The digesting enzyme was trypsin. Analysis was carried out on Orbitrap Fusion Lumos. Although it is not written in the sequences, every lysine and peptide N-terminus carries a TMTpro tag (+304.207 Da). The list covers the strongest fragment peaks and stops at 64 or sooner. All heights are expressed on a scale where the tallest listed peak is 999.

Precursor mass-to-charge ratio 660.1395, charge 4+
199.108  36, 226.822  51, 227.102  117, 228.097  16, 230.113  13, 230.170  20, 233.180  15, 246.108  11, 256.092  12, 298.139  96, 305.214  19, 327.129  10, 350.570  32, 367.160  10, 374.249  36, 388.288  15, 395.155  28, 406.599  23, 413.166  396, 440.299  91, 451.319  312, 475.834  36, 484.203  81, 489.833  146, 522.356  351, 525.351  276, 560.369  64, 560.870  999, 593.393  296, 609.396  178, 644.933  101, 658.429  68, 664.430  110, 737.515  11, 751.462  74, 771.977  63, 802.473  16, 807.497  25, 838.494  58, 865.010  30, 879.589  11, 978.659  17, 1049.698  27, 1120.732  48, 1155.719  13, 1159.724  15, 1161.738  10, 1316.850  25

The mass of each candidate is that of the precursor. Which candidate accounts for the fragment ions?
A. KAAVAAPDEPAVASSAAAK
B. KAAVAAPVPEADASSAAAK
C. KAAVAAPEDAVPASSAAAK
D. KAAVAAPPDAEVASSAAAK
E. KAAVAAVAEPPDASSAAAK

Answer: B
Per candidate, the matched b and y ions number 17 for A, 20 for B, 17 for C, 17 for D and 17 for E.

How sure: 99%
Peak assignments: 560.870 (b6²⁺) | 413.166 (internal PEAD) | 522.356 (y2) | 451.319 (y1) | 593.393 (y3) | 525.351 (b5²⁺) | 609.396 (b7²⁺) | 489.833 (b4²⁺) | 227.102 (internal PE) | 664.430 (y4) | 298.139 (internal PEA) | 440.299 (b3²⁺) | 484.203 (internal PEADA) | 751.462 (y5) | 771.977 (b10²⁺) | 838.494 (y6) | 1120.732 (b6) | 199.108 (internal PE-CO) | 865.010 (b12²⁺) | 1049.698 (b5) | 1316.850 (b8) | 807.497 (b11²⁺) | 305.214 (intact tag) | 978.659 (b4) | 228.097 (internal ASS-H2O) | 230.113 (internal SAA) | 737.515 (b1) | 246.108 (internal ASS) | 879.589 (b3)